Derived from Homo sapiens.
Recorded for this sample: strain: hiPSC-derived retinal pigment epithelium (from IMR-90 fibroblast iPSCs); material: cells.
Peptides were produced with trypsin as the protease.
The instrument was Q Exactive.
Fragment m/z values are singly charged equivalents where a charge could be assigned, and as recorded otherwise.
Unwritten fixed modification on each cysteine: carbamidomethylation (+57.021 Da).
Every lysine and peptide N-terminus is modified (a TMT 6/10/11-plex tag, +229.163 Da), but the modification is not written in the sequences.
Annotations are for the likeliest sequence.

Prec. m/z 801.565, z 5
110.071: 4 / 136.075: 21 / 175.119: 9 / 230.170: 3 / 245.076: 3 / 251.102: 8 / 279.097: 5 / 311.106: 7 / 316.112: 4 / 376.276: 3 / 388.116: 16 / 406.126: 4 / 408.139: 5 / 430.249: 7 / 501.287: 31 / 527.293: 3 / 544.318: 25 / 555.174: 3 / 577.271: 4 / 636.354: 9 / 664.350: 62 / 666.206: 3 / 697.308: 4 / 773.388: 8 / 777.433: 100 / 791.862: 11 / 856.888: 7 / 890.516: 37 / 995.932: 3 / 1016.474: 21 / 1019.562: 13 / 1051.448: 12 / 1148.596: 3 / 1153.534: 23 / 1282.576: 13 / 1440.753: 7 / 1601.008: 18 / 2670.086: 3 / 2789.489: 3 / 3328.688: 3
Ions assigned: 175.119 -> y1; 544.318 -> y4; 773.388 -> y6; 1016.474 -> y8; 1153.534 -> y9; 577.271 -> y9++; 1282.576 -> y10; 791.862 -> y13++; 430.249 -> b2; 501.287 -> b3; 664.350 -> b4; 777.433 -> b5; 890.516 -> b6; 1019.562 -> b7; 1148.596 -> b8; 527.293 -> y4-NH3; 697.308 -> y11-NH3++; 636.354 -> a4; 245.076 -> internal DE; 251.102 -> internal YD-CO; 279.097 -> internal YD; 311.106 -> internal M[Oxidation]Y; 316.112 -> internal DEA; 388.116 -> internal EEM[Oxidation]-H2O; 406.126 -> internal EEM[Oxidation]; 408.139 -> internal YDE; 555.174 -> internal EM[Oxidation]YD; 110.071 -> immonium H; 136.075 -> immonium Y; 230.170 -> tag ion
Sequence: AEAYLIEEM[Oxidation]YDEAIQDYETAQEHNENDQQIR (probable, 90%)
Modified residues: oxidation on M9 | Molecular formula: C167[13C]4H256N43[15N]O65S | Calculated monoisotopic mass: 4002.7904 Da | Protein match: DnaJ homolog subfamily C member 3 (DNAJC3, Q13217) | Protein's organism: Homo sapiens | Order not shown by the fragments: A1-E2, M9-E18, T19-Q21, N24-E25, N26-D27, Q28-I30